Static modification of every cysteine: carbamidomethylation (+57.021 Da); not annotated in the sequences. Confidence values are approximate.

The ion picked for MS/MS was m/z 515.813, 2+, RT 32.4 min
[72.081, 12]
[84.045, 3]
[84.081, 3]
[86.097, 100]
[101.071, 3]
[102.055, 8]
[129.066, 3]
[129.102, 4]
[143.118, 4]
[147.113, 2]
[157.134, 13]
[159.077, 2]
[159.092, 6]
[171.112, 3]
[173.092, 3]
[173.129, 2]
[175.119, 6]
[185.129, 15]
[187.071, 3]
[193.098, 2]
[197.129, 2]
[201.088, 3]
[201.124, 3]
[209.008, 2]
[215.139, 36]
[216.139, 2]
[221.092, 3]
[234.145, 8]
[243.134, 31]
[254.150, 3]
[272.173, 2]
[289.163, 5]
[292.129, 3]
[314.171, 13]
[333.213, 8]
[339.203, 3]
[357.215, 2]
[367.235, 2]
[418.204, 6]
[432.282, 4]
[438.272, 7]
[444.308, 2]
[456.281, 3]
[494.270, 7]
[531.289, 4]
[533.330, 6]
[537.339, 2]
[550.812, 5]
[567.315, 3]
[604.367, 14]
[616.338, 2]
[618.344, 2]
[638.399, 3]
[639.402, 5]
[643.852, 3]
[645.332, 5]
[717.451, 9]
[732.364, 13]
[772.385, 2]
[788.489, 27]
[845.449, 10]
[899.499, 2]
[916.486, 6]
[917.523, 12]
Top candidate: IEALATVVSK
Conf.: near certain, 99%
Mods: none | Elemental formula: C46H83N11O15 | Backbone bonds with an ion: 9 of 9 | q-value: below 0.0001 | Protein match: Homoserine dehydrogenase (BW685_05075, A0A1R1JGY5) | Location: 423-432 | Measured neutral mass: 1029.611 Da | Residues the ladder does not order: none
Interpreted peaks:
72.081,V immonium
84.045,E-H2O immonium
84.081,K-NH3 immonium
86.097,L/I immonium
102.055,E immonium
129.102,y1-H2O
147.113,y1
157.134,internal-AL-CO
173.092,internal-AT
173.129,internal-TV-CO
185.129,internal-AL
201.088,internal-EA
201.124,internal-TV
215.139,a2
234.145,y2
243.134,b2
314.171,b3
333.213,y3
357.215,internal-ALAT
432.282,y4
533.330,y5
604.367,y6
717.451,y7
788.489,y8
917.523,y9

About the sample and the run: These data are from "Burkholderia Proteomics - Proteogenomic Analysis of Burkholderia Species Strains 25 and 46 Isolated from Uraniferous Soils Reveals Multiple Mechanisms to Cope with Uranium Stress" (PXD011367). Sample from Burkholderia sp. H5.7(2011). Sample conditions: strain: SRS-46; genome: SAMN08567954; material: cells; treatment: untreated (no uranium); dose: 0 µM uranium; time: 1 day; medium: 4 M medium with 0.04% yeast extract. Enzyme: trypsin. Mass spectrometer used: Q Exactive.